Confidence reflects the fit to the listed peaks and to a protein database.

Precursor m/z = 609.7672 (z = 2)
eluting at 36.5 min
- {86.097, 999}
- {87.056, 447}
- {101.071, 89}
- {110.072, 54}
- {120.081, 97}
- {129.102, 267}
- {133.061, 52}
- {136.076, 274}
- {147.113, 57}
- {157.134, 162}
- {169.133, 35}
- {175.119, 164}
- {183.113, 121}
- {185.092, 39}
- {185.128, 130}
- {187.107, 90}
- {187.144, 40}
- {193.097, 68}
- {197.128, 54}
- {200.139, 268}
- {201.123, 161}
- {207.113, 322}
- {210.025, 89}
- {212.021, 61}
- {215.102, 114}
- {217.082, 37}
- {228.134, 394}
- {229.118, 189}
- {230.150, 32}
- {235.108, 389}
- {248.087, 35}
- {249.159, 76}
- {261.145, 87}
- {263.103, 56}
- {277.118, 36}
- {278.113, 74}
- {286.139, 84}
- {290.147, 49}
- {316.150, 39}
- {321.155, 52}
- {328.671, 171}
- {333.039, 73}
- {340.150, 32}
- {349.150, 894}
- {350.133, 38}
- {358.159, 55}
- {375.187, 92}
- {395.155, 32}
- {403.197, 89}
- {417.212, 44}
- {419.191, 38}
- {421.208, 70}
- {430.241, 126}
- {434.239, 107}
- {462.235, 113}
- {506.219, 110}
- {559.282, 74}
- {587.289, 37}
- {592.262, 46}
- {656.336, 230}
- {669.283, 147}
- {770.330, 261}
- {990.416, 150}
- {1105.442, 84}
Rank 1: LDGYTYSEDR (secure)
PTMs: none | Molecular formula: C52H75N13O21 | Calculated monoisotopic mass: 1217.5200 Da | Mass error: -0.2 ppm | Backbone bonds with an ion: 9 of 9 | Neutral mass: 1217.520 Da | Residues the ladder does not order: none
Peak annotations: 175.12 y1, 290.15 y2, 419.19 y3, 506.22 y4, 669.28 y5, 770.33 y6, 990.42 y8, 1105.44 y9, 229.12 b2, 286.14 b3, 201.12 a2, 86.10 immonium L/I, 136.08 immonium Y

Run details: Source organism: Porites lobata. Sample details: material: coral fragment; extract: host S9 post-mitochondrial protein fraction, tryptic digest. Protein cleavage by trypsin. Acquired on Q Exactive with HCD.